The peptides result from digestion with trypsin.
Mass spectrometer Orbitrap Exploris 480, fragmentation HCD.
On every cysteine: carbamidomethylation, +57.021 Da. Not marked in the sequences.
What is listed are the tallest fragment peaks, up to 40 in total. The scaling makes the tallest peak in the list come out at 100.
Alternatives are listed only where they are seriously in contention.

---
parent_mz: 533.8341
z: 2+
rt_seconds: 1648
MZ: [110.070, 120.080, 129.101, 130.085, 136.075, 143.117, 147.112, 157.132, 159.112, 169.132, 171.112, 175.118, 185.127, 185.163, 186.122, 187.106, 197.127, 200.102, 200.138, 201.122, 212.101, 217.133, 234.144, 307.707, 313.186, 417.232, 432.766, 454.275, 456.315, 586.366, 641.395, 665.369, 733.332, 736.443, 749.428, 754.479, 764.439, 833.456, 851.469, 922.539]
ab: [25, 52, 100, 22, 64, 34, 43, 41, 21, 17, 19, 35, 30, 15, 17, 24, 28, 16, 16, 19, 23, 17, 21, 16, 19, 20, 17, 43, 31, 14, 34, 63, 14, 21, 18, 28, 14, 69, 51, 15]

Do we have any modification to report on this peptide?
No, none.

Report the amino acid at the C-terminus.
Lysine, i.e. K.

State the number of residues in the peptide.
A total of 10 residues.

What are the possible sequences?
#1 LAQIANPVIK (prob. 99%)

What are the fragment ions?
y1-18 129.101
y1-17 130.085
y1 147.112
a2 157.132
b2 185.127
b3 313.186
y4 456.315
y6 641.395
y7 754.479

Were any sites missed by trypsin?
Zero.

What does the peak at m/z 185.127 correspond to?
The m/z 185.127 peak is b2, meaning the first 2 residues (LA), charge 1+.

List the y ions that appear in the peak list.
y1, y4, y6 and y7.

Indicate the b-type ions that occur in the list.
b2 and b3.